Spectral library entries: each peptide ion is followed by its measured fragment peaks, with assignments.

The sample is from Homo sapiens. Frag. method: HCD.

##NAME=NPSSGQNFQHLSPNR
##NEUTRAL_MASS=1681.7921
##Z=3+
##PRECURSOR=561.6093
473.250:100 [y4]
414.180:87
586.339:64 [y5]
723.395:55 [y6]
285.136:48
692.844:48 [y12++]
386.216:37 [y3]
736.862:35 [y13++ 13C]
736.362:33 [y13++]
649.329:30 [y11++]
265.083:20
195.078:19 [b2-NH3]
556.787:18 [y9++]
851.446:18 [y7]
212.104:14 [b2]
999.487:14
264.100:13
684.339:13 [y12-NH3++]
523.592:13 [y14+++]
362.202:12 [y6++]
110.073:12 [Imm-H]
548.272:12 [y9-NH3++]
998.527:11 [y8]
550.261:10
939.844:10
257.142:10
821.798:9
120.082:9 [Imm-F]
612.297:9 [y10-NH3++]
534.260:9
444.861:8
345.991:7
175.120:7 [y1]
248.555:7
201.784:6
205.613:6
198.567:6
169.912:5
119.723:4
Estimated probability: 99%

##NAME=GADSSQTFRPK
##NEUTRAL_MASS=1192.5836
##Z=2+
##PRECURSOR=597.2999
863.474:100 [y7]
648.385:87 [y5]
475.756:71 [y8++]
588.789:66 [prec-NH3++]
547.334:63 [y4]
533.271:55 [y9++]
294.952:52
244.166:50 [y2]
776.442:49 [y6]
357.068:48
588.294:47 [prec-H2O++]
244.092:47 [b3]
950.489:42
262.985:39
400.267:35 [y3]
129.066:22 [b2]
579.782:20
308.971:19
313.025:18
1066.522:17
792.438:17
312.120:17
589.283:17
1065.534:17 [y9]
359.067:15
759.416:14 [y6-NH3]
369.138:14
287.008:13
310.967:13
203.067:13 [int(DS)]
849.450:13
579.288:13
216.097:12 [a3]
418.159:12 [b5]
129.102:11 [y1-H2O]
355.072:11
301.060:10
286.103:10
147.113:10 [y1]
239.095:10
273.505:9
231.464:8
175.072:8 [int(SS)]
187.071:8 [int(AD)]
201.948:8
157.061:6 [int(SS-H2O)]
158.296:6
170.438:6
128.153:6
121.852:5
149.676:5
115.204:5
117.062:5
Estimated probability: 99%

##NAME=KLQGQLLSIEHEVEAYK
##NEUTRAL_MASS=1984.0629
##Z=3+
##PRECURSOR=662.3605
129.102:100 [y1-H2O]
657.019:46 [prec-NH3+++ 13C]
438.214:43 [y7++]
1204.587:42 [y10]
875.422:42 [y7]
147.112:40 [y1]
598.367:36
929.491:35 [y16++ 13C]
863.940:34 [y15-NH3++]
838.957:33 [b15++ 13C]
136.075:31 [Imm-Y]
802.930:31 [b14++]
1004.471:29 [y8]
656.684:27 [prec-NH3+++]
928.988:27 [y16++]
668.403:25 [b6]
838.455:25 [b15++]
808.418:24 [y14++]
738.361:23 [y6]
310.175:23 [y2]
689.375:22 [b12++ 13C]
602.792:22 [y10++]
868.527:21 [b8]
130.086:20 [y1-NH3]
609.324:20 [y5]
688.871:19 [b12++]
739.376:18
872.950:18 [y15++ 13C]
624.356:17 [b11++]
738.911:16
781.487:16 [b7]
1110.645:16 [b10]
381.211:16 [y3]
920.483:15 [y16-NH3++]
555.326:15 [b5]
493.733:15 [y8-H2O++]
851.507:14 [b8-NH3]
872.447:14 [y15++]
110.071:14 [Imm-H]
1117.553:13 [y9]
410.202:13
297.118:13
201.123:12 [int(LS)]
502.736:12 [y8++]
299.170:12 [int(LQG)]
120.081:12
850.511:11 [b8-H2O]
242.185:11 [b2]
830.447:10
824.534:10
863.445:9 [y15-H2O++]
510.253:7 [y4]
370.242:7 [b3]
224.175:6 [b2-H2O]
824.383:6
695.313:6
559.279:6 [y9++]
659.841:6
186.087:5 [int(QG)]
197.165:5
1082.615:5
557.826:5
225.123:5
651.376:5 [b6-NH3]
Estimated probability: 99%